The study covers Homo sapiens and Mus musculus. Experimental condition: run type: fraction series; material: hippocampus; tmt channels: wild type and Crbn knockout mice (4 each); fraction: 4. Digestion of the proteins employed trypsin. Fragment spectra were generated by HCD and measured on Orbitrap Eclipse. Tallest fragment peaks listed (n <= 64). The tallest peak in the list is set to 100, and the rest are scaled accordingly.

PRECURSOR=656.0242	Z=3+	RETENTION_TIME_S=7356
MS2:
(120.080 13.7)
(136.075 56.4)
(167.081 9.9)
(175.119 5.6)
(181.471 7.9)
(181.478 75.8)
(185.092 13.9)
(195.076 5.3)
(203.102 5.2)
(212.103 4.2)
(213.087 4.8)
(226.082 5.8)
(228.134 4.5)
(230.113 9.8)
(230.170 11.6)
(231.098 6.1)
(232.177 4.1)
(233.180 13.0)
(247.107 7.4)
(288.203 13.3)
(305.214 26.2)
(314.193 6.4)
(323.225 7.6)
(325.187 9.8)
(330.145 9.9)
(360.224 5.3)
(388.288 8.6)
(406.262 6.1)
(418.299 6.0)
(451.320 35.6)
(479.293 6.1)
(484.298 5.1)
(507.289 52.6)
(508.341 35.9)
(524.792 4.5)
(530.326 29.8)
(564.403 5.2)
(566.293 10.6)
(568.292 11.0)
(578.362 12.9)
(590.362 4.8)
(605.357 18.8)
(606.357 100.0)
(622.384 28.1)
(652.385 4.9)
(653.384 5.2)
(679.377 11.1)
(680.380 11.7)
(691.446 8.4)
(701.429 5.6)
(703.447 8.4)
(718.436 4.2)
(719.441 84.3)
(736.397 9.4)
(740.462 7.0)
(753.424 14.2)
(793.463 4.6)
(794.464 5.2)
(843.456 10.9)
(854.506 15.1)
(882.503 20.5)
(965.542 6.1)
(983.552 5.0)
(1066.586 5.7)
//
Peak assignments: immonium Y = 136.075, TT-H2O internal = 185.092, TT internal = 203.102, TE-H2O internal = 213.087, TE internal = 231.098, intact tag = 305.214, y1 = 451.320, a1 = 479.293, b1 = 507.289, y2 = 508.341, a2 = 578.362, y3-NH3 = 605.357, b2 = 606.357, y3 = 622.384, a3 = 691.446, b3-H2O = 701.429, b3 = 719.441, y4-NH3 = 736.397, y4 = 753.424, a4 = 854.506, b4 = 882.503, b5-H2O = 965.542, b5 = 983.552, b6-H2O = 1066.586
Best hit: (tmtpro)-W(ox)VIYTTEMNGK(tmtpro)
Posterior probability: 90%
Formula: C77[13C]14H142N16[15N]4O25S
Precursor error: -1.0 ppm
Explained intensity: 59%
Protein's organism: Mus musculus